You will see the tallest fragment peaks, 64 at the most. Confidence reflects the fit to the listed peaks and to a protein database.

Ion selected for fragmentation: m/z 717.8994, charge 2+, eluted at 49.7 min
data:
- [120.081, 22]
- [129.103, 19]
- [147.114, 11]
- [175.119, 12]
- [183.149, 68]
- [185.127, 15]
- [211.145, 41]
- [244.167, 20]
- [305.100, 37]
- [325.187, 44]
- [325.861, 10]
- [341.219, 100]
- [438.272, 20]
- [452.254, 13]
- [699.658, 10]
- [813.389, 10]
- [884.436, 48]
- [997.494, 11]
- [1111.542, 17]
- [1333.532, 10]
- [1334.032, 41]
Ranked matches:
* IPLNIALDDEPPK: very high, 99%
Modified residues: none; Bonds covered: 7 of 12; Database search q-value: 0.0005; Protein match: MMS19 nucleotide excision repair protein (SMACR_00240, A0A8S9A410); Position in protein: 616-628; Species: Sordaria macrospora; Neutral mass: 1433.784 Da
Assigned peaks: y1 +K at 147.114, y2 +P at 244.167, y3 +P at 341.219, y7 at 813.389, y8 +A at 884.436, b2 +IP at 211.145, b4 +LN at 438.272, y1-H2O at 129.103, y4-H2O at 452.254, a2 at 183.149, internal IA at 185.127, internal PLN at 325.187

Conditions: The biological source of the sample is Sordaria macrospora. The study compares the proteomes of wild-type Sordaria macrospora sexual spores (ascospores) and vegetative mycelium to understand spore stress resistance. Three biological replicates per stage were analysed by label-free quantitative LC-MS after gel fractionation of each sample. Conditions of this sample: genotype: wild type; medium: SWG medium. Peptides were produced with trypsin as the protease. Precursors were fragmented using HCD; instrument: Q Exactive HF.